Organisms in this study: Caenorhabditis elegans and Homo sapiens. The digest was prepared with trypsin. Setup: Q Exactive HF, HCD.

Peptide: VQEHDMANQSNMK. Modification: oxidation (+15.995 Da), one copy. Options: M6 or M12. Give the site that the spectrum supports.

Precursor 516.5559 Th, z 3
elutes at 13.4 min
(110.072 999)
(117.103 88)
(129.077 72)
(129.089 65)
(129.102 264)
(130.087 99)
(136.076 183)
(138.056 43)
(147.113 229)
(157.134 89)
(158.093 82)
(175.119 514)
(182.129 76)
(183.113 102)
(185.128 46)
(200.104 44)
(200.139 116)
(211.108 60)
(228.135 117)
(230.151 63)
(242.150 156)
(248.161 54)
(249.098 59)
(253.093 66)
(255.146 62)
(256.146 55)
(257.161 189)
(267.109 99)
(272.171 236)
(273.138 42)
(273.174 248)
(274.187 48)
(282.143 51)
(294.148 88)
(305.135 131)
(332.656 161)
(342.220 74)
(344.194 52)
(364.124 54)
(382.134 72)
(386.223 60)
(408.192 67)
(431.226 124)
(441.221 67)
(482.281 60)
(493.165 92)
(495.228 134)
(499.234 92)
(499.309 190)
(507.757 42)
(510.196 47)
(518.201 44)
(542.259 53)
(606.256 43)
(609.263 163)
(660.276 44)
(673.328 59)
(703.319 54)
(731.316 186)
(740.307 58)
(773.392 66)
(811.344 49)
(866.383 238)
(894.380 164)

Placement on M12 fits y2 at 294.148, y3 at 408.192 and y4 at 495.228; placement on M6 does not. VQEHDMANQSNM(ox)K, with M12 as the site.

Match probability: 90%
Matched peaks: 147.11 [y1 +K]; 294.15 [y2 +M(ox)]; 408.19 [y3 +N]; 495.23 [y4 +S]; 228.14 [b2 +VQ]; 609.26 [b5 +EHD]; 305.14 [b5^2]; 740.31 [b6 +M]; 811.34 [b7 +A]; 129.10 [y1-18]; 130.09 [y1-17]; 230.15 [y2-64]; 344.19 [y3-64]; 431.23 [y4-64]; 606.26 [y5-17]; 673.33 [y6-64]; 211.11 [b2-17]; 200.14 [a2]; 364.12 [int EHD-18]; 382.13 [int EHD]; 510.20 [int QEHD]; 110.07 [immonium H]